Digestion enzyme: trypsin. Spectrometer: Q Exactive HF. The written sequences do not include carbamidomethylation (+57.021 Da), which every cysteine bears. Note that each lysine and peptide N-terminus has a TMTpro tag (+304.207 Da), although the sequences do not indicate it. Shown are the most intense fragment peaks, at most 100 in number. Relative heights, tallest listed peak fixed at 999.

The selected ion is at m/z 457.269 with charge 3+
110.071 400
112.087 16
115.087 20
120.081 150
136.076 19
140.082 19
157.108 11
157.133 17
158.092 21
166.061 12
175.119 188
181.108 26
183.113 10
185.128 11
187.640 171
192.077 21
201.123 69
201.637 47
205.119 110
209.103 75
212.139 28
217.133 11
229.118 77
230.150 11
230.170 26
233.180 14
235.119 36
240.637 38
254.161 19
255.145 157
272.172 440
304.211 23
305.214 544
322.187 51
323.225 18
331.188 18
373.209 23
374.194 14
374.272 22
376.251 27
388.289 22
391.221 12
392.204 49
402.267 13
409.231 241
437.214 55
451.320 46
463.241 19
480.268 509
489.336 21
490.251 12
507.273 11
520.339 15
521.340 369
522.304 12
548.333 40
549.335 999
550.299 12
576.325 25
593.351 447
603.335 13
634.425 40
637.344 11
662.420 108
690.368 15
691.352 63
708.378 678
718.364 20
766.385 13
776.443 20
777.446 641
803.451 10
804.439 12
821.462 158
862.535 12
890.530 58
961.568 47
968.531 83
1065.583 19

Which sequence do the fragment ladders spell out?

Precursor (3+) at m/z 457.269: neutral mass 1368.785 Da.

The y-ion series, read from the C-terminus, with a start of 19.018 (water plus a proton):
y1 175.119: +156.101 = R
y2 272.172: +97.053 = P
y3 409.231: +137.059 = H
y4 480.268: +71.037 = A
y5 593.351: +113.083 = L/I
y6 708.378: +115.027 = D
y7 821.462: +113.084 = L/I
y8 968.531: +147.069 = F
Gap between the last y ion and the whole peptide (MH+): 401.26 = P with the terminal +304.21

Take a proton (1.007) as the start and read the b series from the N-terminus:
b1 402.267: +401.260 = P with the terminal +304.21
b2 549.335: +147.068 = F
b3 662.420: +113.085 = L/I
b4 777.446: +115.026 = D
b5 890.530: +113.084 = L/I
b6 961.568: +71.038 = A
(MH+ - H2O) less the final b ion: 390.21 = a stretch that the mass alone does not identify

Sequence matched: PFLDLAHPR (theoretical mass 1368.784 Da). The steps do not tell L from I, so the letters chosen there are not shown by the ladders.

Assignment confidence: 99%
Ions assigned: 549.335 [b2] | 708.378 [y6] | 777.446 [b4] | 305.214 [whole tag] | 480.268 [y4] | 593.351 [y5] | 272.172 [y2] | 110.071 [imm(H)] | 521.340 [a2] | 409.231 [y3] | 175.119 [y1] | 821.462 [y7] | 255.145 [y2-NH3] | 120.081 [imm(F)] | 205.119 [y3^2+] | 662.420 [b3] | 968.531 [y8] | 229.118 [internal-LD] | 209.103 [internal-AH] | 201.123 [internal-LD-CO] | 691.352 [y6-NH3] | 890.530 [b5] | 437.214 [internal-DLAH] | 322.187 [internal-LAH] | 392.204 [y3-NH3] | 961.568 [b6] | 634.425 [a3] | 240.637 [y4^2+] | 235.119 [internal-HP] | 181.108 [internal-AH-CO] | 576.325 [y5-NH3] | 374.272 [a1] | 158.092 [y1-NH3] | 463.241 [y4-NH3] | 254.161 [y2-H2O] | 157.133 [internal-LA-CO] | 112.087 [imm(R-NH3)] | 690.368 [y6-H2O] | 402.267 [b1] | 862.535 [a5] | 804.439 [y7-NH3] | 391.221 [y3-H2O] | 185.128 [internal-LA] | 157.108 [y1-H2O] | 803.451 [y7-H2O]